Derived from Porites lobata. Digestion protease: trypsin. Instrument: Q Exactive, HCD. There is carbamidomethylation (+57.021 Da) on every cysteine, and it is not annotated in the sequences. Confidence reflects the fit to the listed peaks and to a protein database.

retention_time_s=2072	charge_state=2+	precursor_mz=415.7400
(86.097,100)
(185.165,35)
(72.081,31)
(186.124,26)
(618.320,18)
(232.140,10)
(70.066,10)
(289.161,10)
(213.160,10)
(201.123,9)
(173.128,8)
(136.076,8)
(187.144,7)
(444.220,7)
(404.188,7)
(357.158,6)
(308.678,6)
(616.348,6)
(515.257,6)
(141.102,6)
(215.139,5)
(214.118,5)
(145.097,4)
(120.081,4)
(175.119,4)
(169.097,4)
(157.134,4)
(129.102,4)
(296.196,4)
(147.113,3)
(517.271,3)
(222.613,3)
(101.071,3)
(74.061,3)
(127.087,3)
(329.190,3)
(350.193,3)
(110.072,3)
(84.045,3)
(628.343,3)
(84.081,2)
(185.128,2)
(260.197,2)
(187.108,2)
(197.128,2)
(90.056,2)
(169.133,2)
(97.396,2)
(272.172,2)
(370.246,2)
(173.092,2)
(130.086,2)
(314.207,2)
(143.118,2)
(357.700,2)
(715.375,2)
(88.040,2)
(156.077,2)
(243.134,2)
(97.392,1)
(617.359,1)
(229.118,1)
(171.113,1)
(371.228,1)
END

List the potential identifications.
LVTLDGGR
Assignment confidence: 99%
Lower-ranked matches: n/a

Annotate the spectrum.
72.081: Imm-V | 74.061: Imm-T | 86.097: Imm-L/I | 88.040: Imm-D | 173.128: internal VT-CO | 175.119: y1 | 185.165: a2 | 187.144: internal TL-CO | 197.128: internal TL-H2O | 201.123: internal VT | 213.160: b2 | 215.139: internal TL | 229.118: internal LD | 232.140: y2 | 289.161: y3 | 296.196: b3-H2O | 314.207: b3 | 350.193: y7-H2O^2 | 404.188: y4 | 517.271: y5 | 618.320: y6

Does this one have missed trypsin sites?
None present.

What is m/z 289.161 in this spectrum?
m/z 289.161 corresponds to y3, i.e. the last 3 residues (GGR), charge 1+.